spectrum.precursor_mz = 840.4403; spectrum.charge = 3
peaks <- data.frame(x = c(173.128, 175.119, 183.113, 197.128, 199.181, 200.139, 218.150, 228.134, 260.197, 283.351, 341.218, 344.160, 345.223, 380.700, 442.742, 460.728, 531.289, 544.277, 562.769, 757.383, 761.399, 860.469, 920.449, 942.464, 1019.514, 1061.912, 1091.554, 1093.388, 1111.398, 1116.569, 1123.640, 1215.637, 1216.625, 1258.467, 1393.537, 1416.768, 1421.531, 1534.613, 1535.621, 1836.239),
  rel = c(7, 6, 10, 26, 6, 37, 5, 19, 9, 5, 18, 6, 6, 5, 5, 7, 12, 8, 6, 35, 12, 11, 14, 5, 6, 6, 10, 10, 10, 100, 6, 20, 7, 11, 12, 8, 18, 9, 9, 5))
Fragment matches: 175.12 y1+ | 197.13 int VP | 200.14 a2+ | 228.13 b2+ | 341.22 b3+ | 345.22 y3+ | 460.73 y8++ | 531.29 y5+ | 757.38 y7+ | 920.45 y8+ | 1019.51 y9+ | 1116.57 y10+ | 1215.64 y11+
Best candidate: NLLSDTPYTVTVVPVYPEGEGLR (0.90)
PTMs: none; Chemical formula: C114H179N27O37; Precursor mass error: +1.4 ppm; Share of listed intensity explained: 58%; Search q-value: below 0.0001; Source protein: Collagen alpha-1(XII) chain (COL12A1, A0A8C4ID54); Residues: 2350-2372; Protein's organism: Dicentrarchus labrax; Precursor neutral mass: 2518.299 Da

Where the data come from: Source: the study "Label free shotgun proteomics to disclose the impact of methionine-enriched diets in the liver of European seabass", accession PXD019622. Source organism: Dicentrarchus labrax. Conditions of this sample: material: liver; time: 85 days of feeding. Digestion of the proteins employed trypsin. Instrument of acquisition: Q Exactive.